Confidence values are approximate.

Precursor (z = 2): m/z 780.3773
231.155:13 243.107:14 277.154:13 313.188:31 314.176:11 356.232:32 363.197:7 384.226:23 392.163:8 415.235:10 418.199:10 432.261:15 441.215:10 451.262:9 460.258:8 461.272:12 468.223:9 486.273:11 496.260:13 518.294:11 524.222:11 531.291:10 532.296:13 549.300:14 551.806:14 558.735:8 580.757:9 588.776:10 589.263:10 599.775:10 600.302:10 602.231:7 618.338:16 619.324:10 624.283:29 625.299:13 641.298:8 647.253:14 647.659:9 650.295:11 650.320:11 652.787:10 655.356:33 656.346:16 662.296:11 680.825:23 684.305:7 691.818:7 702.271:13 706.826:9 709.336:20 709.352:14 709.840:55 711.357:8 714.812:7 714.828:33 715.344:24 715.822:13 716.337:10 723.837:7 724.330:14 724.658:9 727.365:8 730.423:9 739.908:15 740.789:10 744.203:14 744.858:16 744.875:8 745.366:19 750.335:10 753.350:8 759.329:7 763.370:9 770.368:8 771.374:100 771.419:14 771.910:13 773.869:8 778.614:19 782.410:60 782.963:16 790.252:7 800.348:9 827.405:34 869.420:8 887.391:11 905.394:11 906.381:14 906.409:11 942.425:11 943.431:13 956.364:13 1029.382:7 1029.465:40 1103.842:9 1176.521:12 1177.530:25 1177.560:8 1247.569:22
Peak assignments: 518.294 (y(4)) | 655.356 (y(5)) | 770.368 (y(6)) | 827.405 (y(7)) | 942.425 (y(8)) | 1029.465 (y(9)) | 1176.521 (y(10)) | 588.776 (y(10)(2+)) | 1247.569 (y(11)) | 624.283 (y(11)(2+)) | 680.825 (y(12)(2+)) | 709.336 (y(13)(2+)) | 744.858 (y(14)(2+)) | 313.188 (b(4)) | 384.226 (b(5)) | 531.291 (b(6)) | 905.394 (b(10)) | 599.775 (b(12)(2+)) | 650.295 (b(13)(2+)) | 714.828 (b(14)(2+)) | 753.350 (y(6)-NH3) | 715.344 (b(8)-H2O) | 887.391 (b(10)-H2O) | 641.298 (b(13)-H2O(2+)) | 771.374 (parent-H2O(2+)) | 745.366 (y(14)(2+)+i) | 943.431 (y(8)+i)
Top candidate: AAGLAFSDGDHRTEI
Confidence: very strong, 99%
Modifications: none
Theoretical neutral mass: 1558.7376 Da
Cleavages seen: 14 of 14
Peptide ends: one end was not made by the enzyme
Residues the ladder does not order: none

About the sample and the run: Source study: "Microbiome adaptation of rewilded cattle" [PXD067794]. Sample source (organism): Bos taurus. The study examines the gut microbiome of a herd of rewilded cattle foraging on forest plants, grasses and seaweeds, using metagenomics, metaproteomics and plant DNA sequencing. Faecal samples from one collection period were analysed by metaproteomics to see which forages are digested and how microbial functions look. Sample details: material: feces; setting: rewilded free-ranging herd, forest and coastal foraging; extract: microbial cell protein, in-gel tryptic digest. Enzyme: trypsin. Recorded on timsTOF Pro.